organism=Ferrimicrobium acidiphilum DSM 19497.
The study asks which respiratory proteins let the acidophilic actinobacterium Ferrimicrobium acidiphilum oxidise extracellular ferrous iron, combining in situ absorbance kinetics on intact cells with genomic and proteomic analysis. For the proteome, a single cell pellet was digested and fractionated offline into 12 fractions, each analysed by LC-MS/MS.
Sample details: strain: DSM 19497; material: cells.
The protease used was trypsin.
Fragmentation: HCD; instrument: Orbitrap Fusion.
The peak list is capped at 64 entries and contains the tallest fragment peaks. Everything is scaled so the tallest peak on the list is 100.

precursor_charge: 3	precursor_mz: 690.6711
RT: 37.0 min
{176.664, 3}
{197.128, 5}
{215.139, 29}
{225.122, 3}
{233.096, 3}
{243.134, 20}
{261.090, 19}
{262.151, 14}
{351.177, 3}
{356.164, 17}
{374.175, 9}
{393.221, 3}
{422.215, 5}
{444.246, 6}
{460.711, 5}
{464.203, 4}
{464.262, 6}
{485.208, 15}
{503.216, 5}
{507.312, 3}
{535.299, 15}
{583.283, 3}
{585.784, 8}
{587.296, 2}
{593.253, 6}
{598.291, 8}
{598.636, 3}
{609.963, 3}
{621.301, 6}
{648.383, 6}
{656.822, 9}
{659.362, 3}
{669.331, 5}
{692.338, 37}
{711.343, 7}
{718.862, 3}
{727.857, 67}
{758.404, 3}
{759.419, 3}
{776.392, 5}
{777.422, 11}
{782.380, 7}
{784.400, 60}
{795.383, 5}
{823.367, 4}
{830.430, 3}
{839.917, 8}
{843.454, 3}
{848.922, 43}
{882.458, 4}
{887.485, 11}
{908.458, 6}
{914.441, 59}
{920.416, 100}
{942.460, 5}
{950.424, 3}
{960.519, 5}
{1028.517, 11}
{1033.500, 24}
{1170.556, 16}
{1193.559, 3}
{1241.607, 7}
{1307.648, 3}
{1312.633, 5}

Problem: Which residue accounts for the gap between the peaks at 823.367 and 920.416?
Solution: Gap 97.049: proline (P), residue mass 97.053.

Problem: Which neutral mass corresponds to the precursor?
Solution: Subtract 1.00728 from the m/z and multiply the result by 3: 2068.991 Da.

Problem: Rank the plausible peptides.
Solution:
  ELMELAAAAHLPMVESDSR	high, 99%

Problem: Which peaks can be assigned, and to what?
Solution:
a2: 215.14
b2-H2O: 225.12
ME-CO internal: 233.10
b2: 243.13
ME internal: 261.09
y2: 262.15
AAAH internal: 351.18
b3-H2O: 356.16
b3: 374.18
y8++: 460.71
b4-H2O: 485.21
b4: 503.22
y10++: 585.78
y5: 593.25
b5-H2O: 598.29
y17+++: 609.96
y11++: 621.30
y12++: 656.82
b6-H2O: 669.33
y13++: 692.34
y14++: 727.86
y15++: 784.40
y7: 823.37
y16-H2O++: 839.92
y16++: 848.92
y17++: 914.44
y8: 920.42
y9: 1033.50
y10: 1170.56
y12: 1312.63